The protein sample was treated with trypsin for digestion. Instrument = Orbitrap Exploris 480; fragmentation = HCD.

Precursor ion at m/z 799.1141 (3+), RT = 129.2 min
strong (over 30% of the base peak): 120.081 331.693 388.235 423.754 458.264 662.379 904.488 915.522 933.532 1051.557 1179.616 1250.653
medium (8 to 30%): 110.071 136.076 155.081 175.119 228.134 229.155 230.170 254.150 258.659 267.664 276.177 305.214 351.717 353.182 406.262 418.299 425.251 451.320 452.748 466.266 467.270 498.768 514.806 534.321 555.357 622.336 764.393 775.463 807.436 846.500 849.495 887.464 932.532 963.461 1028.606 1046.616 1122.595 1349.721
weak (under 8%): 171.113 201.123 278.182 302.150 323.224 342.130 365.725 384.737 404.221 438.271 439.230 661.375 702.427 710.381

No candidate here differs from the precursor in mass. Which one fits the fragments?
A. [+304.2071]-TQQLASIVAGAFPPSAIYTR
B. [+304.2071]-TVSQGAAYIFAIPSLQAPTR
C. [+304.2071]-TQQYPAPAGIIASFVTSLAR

Select A ([+304.2071]-TQQLASIVAGAFPPSAIYTR).

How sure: 99%
Identified fragments: 120.08 Imm-F | 136.08 Imm-Y | 171.11 VA internal | 175.12 y1 | 201.12 SI internal | 228.13 VAG internal | 305.21 intact tag | 353.18 PPSA internal | 404.22 y7 2+ | 406.26 b1 | 439.23 y3 | 452.75 y8 2+ | 466.27 PPSAI internal | 534.32 b2 | 662.38 b3 | 710.38 y6 | 775.46 b4 | 807.44 y7 | 846.50 b5 | 887.46 y8-NH3 | 904.49 y8 | 915.52 b6-H2O | 933.53 b6 | 1028.61 b7-H2O | 1046.62 b7 | 1051.56 y9 | 1122.60 y10 | 1179.62 y11 | 1250.65 y12 | 1349.72 y13